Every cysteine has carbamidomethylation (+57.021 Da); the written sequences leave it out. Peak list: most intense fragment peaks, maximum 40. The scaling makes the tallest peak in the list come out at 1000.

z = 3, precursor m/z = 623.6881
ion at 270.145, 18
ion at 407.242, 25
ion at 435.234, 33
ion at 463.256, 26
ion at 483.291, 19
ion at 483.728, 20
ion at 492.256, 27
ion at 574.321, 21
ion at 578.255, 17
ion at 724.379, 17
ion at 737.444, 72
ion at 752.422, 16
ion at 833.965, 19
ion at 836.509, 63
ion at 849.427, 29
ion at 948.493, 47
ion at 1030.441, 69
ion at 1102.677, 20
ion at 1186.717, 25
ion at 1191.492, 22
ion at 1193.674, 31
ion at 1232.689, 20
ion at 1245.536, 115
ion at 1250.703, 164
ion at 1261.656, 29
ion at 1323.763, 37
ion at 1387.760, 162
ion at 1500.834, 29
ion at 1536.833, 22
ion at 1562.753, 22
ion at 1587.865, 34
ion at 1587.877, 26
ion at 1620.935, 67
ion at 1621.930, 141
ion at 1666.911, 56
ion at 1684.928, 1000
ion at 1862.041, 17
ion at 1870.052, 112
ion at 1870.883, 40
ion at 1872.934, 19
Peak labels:
| m/z | ion |
|---|---|
| 737.444 | y6 |
| 836.509 | y7 |
| 1193.674 | y10 |
| 1250.703 | y11 |
| 1387.760 | y12 |
| 1500.834 | y13 |
| 1587.877 | y14 |
| 1684.928 | y15 |
| 1323.763 | y12-CH4SO |
| 1620.935 | y15-CH4SO |
| 1666.911 | y15-H2O |
| 833.965 | y15-H2O^2 |
| 435.234 | int. PSLH |
| 492.256 | int. PSLHG |
Candidate: AIPSLHGPLM[+15.9949]VLNHVVR
Chance of being right: 99%
Alternatives: -
PTMs: oxidation on M10 | Molecular formula: C84H141N25O21S | Mass error: -1.6 ppm | Bonds covered: 8 of 16 | From protein: Ran GTPase-activating protein 1 (Rangap1, P46061) | Species: Mus musculus | Stretches of unproven order: A1-I2, P8-M10, L12-R17

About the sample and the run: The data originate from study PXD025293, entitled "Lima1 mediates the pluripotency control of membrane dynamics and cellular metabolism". Sample organism: Mus musculus. Conditions of this sample: treatment: proximity-dependent biotinylation of Lima1 interactors; extract: anti-biotin antibody enrichment of biotinylated peptides. Digestion was done with trypsin. The data come from timsTOF Pro. The peak lists were processed by MaxQuant, which moves fragments of known charge to their 1+ m/z.